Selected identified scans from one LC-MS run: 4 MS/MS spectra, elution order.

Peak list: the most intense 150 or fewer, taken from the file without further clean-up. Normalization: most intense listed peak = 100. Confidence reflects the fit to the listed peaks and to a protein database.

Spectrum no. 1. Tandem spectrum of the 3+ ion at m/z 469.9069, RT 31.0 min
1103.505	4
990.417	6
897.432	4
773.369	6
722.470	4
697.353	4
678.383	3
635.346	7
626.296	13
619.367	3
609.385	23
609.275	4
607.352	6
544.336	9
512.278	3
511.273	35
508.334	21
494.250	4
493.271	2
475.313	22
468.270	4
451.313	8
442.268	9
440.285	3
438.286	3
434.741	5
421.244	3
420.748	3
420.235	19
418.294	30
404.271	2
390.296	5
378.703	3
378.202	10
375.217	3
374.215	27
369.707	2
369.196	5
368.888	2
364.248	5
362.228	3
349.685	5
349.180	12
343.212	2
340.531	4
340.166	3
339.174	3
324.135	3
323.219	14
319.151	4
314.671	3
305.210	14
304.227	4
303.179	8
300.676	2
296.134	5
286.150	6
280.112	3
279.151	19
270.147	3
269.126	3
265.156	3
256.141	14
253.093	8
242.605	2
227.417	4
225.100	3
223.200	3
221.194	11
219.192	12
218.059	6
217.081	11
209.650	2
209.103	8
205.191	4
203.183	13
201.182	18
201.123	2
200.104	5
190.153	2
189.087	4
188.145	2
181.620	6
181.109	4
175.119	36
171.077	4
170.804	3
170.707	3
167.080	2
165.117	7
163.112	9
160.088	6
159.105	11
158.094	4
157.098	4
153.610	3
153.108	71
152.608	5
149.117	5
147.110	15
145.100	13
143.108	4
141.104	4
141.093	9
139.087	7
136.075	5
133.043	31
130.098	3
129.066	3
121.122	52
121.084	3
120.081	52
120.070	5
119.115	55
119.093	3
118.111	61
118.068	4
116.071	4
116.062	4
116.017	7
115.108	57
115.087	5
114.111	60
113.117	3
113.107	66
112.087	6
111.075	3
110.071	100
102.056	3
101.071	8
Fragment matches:
mz,ion
175.119,y1 +R
303.179,y2 +Q
374.215,y3 +A
511.273,y4 +H
256.141,y4^2
626.296,y5 +D
773.369,y6 +F
990.417,y8 +GC[Carbamidomethyl]
418.294,b1 +[iTRAQ8plex]-L
475.313,b2 +G
635.346,b3 +C[Carbamidomethyl]
897.432,b5 +FD
158.094,y1-17
286.150,y2-17
494.250,y4-17
609.275,y5-17
390.296,a1
607.352,a3
101.071,Imm-Q
110.071,Imm-H
112.087,Imm-R-17
133.043,Imm-C(cam)
305.210,intact tag
113.107,reporter
113.117,reporter
114.111,reporter
115.108,reporter
118.111,reporter
119.115,reporter
121.122,reporter
111.075,Imm-H iso1
375.217,y3 iso1
512.278,y4 iso1
Interpretation: [iTRAQ8plex]-LGC[Carbamidomethyl]FDHAQR
Match confidence: 0.99

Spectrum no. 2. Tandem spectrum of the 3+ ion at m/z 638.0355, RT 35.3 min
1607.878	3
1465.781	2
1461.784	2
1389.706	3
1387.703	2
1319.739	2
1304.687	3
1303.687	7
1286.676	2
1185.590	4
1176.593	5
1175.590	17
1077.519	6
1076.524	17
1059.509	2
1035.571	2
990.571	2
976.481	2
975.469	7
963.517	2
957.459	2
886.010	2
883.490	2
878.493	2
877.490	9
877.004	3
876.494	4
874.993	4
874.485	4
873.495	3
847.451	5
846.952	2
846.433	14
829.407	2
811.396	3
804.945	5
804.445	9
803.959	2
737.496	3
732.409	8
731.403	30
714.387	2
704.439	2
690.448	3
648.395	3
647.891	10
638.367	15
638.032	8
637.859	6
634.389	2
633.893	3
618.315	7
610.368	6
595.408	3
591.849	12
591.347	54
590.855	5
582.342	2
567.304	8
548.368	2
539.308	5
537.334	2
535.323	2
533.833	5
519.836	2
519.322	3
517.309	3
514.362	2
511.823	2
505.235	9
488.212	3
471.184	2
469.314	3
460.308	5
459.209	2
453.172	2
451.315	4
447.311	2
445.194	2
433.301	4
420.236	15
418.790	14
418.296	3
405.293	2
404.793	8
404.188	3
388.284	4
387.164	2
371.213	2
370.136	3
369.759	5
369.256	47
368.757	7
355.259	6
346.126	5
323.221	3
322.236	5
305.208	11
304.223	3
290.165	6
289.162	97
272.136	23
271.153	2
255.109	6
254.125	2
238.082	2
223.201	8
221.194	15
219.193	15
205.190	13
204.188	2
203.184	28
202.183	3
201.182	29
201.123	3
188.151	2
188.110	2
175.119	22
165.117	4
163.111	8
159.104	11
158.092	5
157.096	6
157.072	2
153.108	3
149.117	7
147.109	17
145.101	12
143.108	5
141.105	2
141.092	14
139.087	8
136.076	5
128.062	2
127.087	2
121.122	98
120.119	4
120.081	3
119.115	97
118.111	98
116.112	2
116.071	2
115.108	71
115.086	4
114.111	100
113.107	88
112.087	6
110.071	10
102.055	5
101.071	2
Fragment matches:
mz,ion
175.119,y1 +R
289.162,y2 +N
404.188,y3 +D
505.235,y4 +T
618.315,y5 +L
731.403,y6 +L
846.433,y7 +D
975.469,y8 +E
1076.524,y9 +T
1175.590,y10 +V
737.496,b1 +[iTRAQ8plex]-K[iTRAQ8plex]
369.256,b1^2
418.790,b2^2 +V
469.314,b3^2 +T
533.833,b4^2 +E
591.347,b5^2 +D
647.891,b6^2 +L
704.439,b7^2 +L
158.092,y1-17
271.153,y2-18
272.136,y2-17
387.164,y3-17
488.212,y4-17
714.387,y6-17
829.407,y7-17
957.459,y8-18
1059.509,y9-17
460.308,b3-18^2
582.342,b5-18^2
803.959,b9-17^2
638.032,parent^3
201.123,VT internal
346.126,TED internal
445.194,VTED internal
459.209,TEDL internal
102.055,Imm-E
112.087,Imm-R-17
113.107,reporter
114.111,reporter
115.108,reporter
116.112,reporter
118.111,reporter
119.115,reporter
120.119,reporter
121.122,reporter
290.165,y2 iso1
369.759,b1^2 iso1
591.849,b5^2 iso1
638.367,parent^3 iso1
648.395,b6^2 iso1
732.409,y6 iso1
976.481,y8 iso1
1077.519,y9 iso1
1176.593,y10 iso1
Interpretation: [iTRAQ8plex]-K[iTRAQ8plex]VTEDLLTDNR
Match confidence: 0.99

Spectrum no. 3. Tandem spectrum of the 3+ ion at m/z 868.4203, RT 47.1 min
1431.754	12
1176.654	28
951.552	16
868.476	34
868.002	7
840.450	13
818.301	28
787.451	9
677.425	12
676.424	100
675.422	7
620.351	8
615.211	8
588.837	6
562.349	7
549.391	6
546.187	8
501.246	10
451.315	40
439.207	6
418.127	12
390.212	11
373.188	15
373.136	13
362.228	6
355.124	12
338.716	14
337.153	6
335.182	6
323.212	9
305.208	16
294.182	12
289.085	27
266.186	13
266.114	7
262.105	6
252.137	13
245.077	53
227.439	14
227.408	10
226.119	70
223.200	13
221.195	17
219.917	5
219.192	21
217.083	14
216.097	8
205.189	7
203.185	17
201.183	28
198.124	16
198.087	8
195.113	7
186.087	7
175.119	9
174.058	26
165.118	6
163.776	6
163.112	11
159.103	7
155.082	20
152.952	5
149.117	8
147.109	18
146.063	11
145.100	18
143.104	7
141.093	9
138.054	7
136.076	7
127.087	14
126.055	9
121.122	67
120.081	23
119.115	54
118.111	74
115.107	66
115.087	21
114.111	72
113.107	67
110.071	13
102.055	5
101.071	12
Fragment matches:
mz,ion
451.315,y1 +K[iTRAQ8plex]
676.424,y3 +PQ
338.716,y3^2
951.552,y5 +FQ
1176.654,y7 +PQ
588.837,y7^2
174.058,b1 +[Acetyl]-M
289.085,b2 +D
418.127,b3 +E
546.187,b4 +Q
818.301,b7 +SQG
562.349,y2-17
787.451,y4-17
615.211,b5-18
146.063,a1
294.182,PPV internal
355.124,DEQ-18 internal
373.136,DEQ internal
373.188,PQF internal
501.246,PQFQ internal
101.071,Imm-Q
102.055,Imm-E
113.107,reporter
114.111,reporter
115.107,reporter
118.111,reporter
119.115,reporter
121.122,reporter
677.425,y3 iso1
Interpretation: [Acetyl]-MDEQSQGMQGPPVPQFQPQK[iTRAQ8plex]
Match confidence: 0.90

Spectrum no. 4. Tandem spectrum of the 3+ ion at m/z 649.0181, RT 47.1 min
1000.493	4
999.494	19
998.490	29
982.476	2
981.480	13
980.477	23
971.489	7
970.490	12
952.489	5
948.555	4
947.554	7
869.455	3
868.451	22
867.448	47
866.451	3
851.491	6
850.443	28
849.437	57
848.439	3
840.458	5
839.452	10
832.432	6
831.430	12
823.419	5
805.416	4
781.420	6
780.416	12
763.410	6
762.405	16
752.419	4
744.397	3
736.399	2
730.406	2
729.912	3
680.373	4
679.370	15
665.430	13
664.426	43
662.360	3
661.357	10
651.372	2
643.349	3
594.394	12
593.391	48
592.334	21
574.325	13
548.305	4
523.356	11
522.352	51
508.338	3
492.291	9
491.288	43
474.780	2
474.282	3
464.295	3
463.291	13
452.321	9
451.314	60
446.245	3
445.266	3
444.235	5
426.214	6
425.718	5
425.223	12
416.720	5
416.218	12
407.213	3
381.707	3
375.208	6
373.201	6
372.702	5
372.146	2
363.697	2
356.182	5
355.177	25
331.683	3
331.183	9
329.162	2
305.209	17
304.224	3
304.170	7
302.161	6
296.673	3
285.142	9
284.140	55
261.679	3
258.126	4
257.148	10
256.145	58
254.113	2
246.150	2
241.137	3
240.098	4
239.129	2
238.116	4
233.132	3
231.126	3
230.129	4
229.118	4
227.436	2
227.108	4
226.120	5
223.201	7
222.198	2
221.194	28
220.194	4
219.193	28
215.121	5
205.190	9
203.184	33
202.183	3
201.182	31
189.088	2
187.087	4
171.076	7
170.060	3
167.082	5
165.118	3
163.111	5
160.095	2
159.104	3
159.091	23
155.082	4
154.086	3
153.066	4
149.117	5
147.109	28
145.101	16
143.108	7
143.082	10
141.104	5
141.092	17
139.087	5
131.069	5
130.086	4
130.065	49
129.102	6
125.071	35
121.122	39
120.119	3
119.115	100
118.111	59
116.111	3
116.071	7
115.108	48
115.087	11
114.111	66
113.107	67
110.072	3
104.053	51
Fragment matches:
mz,ion
451.314,y1 +K[iTRAQ8plex]
522.352,y2 +A
261.679,y2^2
593.391,y3 +A
664.426,y4 +A
947.554,y6 +PW
474.282,y6^2
491.288,b1 +[iTRAQ8plex]-W
592.334,b2 +T
679.370,b3 +S
780.416,b4 +T
867.448,b5 +S
998.490,b6 +M
574.325,b2-18
661.357,b3-18
762.405,b4-18
849.437,b5-18
980.477,b6-18
463.291,a1
651.372,a3
752.419,a4
839.452,a5
970.490,a6
643.349,parent-17^3
115.087,AA-28 internal
143.082,AA internal
171.076,TS-18 internal
189.088,TS internal
256.145,PW-28 internal
284.140,PW internal
329.162,WAA internal
355.177,PWA internal
426.214,PWAA internal
104.053,Imm-M
159.091,Imm-W
305.209,intact tag
113.107,reporter
114.111,reporter
115.108,reporter
116.111,reporter
118.111,reporter
119.115,reporter
120.119,reporter
121.122,reporter
160.095,Imm-W iso1
257.148,PW-28 internal iso1
285.142,PW internal iso1
356.182,PWA internal iso1
452.321,y1 iso1
464.295,a1 iso1
474.780,y6^2 iso1
492.291,b1 iso1
523.356,y2 iso1
594.394,y3 iso1
662.360,b3-18 iso1
665.430,y4 iso1
680.373,b3 iso1
763.410,b4-18 iso1
781.420,b4 iso1
840.458,a5 iso1
850.443,b5-18 iso1
868.451,b5 iso1
869.455,b5 iso2
948.555,y6 iso1
971.489,a6 iso1
981.480,b6-18 iso1
982.476,b6-18 iso2
999.494,b6 iso1
1000.493,b6 iso2
Interpretation: [iTRAQ8plex]-WTSTSMPWAAAK[iTRAQ8plex]
Match confidence: 0.99

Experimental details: This sample is of Capra hircus origin. Recorded for this sample: strain: Anhui white goat; material: ovary; itraq mix: prepubertal and pubertal ovaries. Proteins were digested with trypsin. Instrument of acquisition: Q Exactive HF.